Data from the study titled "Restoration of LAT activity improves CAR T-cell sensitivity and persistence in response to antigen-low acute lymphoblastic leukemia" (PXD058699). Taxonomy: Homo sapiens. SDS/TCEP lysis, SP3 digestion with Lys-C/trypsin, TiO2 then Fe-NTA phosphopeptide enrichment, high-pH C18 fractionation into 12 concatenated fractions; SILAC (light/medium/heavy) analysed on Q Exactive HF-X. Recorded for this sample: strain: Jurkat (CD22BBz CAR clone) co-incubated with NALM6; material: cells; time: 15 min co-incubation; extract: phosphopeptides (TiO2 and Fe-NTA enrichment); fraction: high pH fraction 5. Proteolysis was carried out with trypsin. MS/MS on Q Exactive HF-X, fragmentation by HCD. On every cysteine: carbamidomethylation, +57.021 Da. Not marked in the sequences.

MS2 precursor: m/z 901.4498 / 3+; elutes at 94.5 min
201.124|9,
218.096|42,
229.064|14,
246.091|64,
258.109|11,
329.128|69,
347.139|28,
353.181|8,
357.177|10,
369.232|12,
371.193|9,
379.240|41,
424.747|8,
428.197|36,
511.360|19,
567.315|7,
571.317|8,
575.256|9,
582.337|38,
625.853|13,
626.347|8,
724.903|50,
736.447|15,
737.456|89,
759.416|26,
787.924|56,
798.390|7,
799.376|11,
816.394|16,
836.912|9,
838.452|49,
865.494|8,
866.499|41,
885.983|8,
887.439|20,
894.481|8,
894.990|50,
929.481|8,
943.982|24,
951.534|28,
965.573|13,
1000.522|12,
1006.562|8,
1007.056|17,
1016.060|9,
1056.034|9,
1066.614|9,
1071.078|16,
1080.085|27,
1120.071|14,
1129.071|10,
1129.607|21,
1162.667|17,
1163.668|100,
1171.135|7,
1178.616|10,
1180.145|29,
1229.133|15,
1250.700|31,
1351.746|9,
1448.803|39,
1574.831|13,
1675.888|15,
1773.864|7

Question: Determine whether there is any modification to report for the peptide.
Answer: Yes, list phosphorylation on S11, a SILAC label on K21 and a heavy SILAC label on R24.

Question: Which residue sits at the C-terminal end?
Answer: Arginine [R].

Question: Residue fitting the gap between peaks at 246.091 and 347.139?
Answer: The interval measures 101.048 and matches threonine (T), residue mass 101.048.

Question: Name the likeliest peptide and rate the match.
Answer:
1) NMTVEQLLTGS[+79.9663]PTSPTVEPEK[+4.0251]PTR[+6.0201] (0.99)

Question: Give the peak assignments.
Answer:
- y3+, 379.240
- y4+, 511.360
- y6+, 737.456
- y6++, 369.232
- y7+, 866.499
- y8+, 965.573
- y9+, 1066.614
- y10+, 1163.668
- y10++, 582.337
- y11+, 1250.700
- y11++, 625.853
- y12+, 1351.746
- y13+, 1448.803
- y13++, 724.903
- y15++, 836.912
- y16+, 1773.864
- y16++, 887.439
- y17++, 943.982
- y18++, 1000.522
- y20++, 1129.071
- y21++, 1178.616
- y22++, 1229.133
- b2+, 246.091
- b3+, 347.139
- b7+, 816.394
- b8+, 929.481
- y7-H2O++, 424.747
- y14-H3PO4++, 759.416
- y15-H3PO4+, 1574.831
- y15-H3PO4++, 787.924
- y16-H3PO4+, 1675.888
- y16-H3PO4++, 838.452
- y17-H3PO4++, 894.990
- y18-H3PO4++, 951.534
- y19-NH3++, 1056.034
- y20-H3PO4++, 1080.085
- y20-H2O++, 1120.071
- y22-H3PO4++, 1180.145
- b2-NH3+, 229.064
- b3-H2O+, 329.128
- b4-H2O+, 428.197
- b7-H2O+, 798.390
- a2+, 218.096
- internal TV, 201.124
- internal EQ, 258.109
- internal EQL-H2O, 353.181
- internal VEQ, 357.177
- internal EQL, 371.193

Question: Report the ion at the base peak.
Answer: m/z 1163.668 is identified as y10+, representing the last 10 residues (PTVEPEKPTR), charge 1+.

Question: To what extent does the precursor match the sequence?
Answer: m/z (calc) = 901.4499; error = -0.1 ppm.